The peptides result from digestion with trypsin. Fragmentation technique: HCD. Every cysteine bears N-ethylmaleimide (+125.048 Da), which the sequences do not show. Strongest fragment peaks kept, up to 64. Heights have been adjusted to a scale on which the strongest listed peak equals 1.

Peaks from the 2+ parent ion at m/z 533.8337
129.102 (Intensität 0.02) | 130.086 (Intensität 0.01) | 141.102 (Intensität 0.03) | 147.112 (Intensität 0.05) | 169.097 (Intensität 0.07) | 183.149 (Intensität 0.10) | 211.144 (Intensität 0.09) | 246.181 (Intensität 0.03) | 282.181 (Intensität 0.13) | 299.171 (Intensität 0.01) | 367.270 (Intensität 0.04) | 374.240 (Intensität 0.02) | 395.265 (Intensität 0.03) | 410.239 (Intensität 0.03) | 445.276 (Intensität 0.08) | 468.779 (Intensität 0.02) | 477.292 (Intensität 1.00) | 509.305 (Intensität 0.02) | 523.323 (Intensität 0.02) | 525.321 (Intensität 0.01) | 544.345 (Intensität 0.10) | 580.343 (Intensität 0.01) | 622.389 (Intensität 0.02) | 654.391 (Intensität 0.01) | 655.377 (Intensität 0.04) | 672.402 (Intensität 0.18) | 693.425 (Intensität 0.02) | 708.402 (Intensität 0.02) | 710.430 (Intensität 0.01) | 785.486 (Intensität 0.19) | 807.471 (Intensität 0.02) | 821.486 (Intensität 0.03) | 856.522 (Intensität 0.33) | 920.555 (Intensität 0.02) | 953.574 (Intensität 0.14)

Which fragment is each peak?
- 147.11: y1
- 246.18: y2
- 374.24: y3
- 445.28: y4
- 544.35: y5
- 672.40: y6
- 785.49: y7
- 856.52: y8
- 953.57: y9
- 477.29: y9^2
- 211.14: b2
- 282.18: b3
- 395.27: b4
- 523.32: b5
- 622.39: b6
- 693.43: b7
- 821.49: b8
- 920.56: b9
- 129.10: y1-H2O
- 130.09: y1-NH3
- 655.38: y6-NH3
- 468.78: y9-NH3^2
- 183.15: a2
- 367.27: a4
- 525.32: p-NH3^2
- 141.10: internal PA-CO
- 169.10: internal PA
- 299.17: internal QVA
- 410.24: internal PALQ
- 509.31: internal PALQV
- 580.34: internal PALQVA

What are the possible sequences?
LPALQVAQVK
Certainty: almost certain, 99%

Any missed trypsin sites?
None present.

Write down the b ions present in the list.
b2, b3, b4, b5, b6, b7, b8 and b9.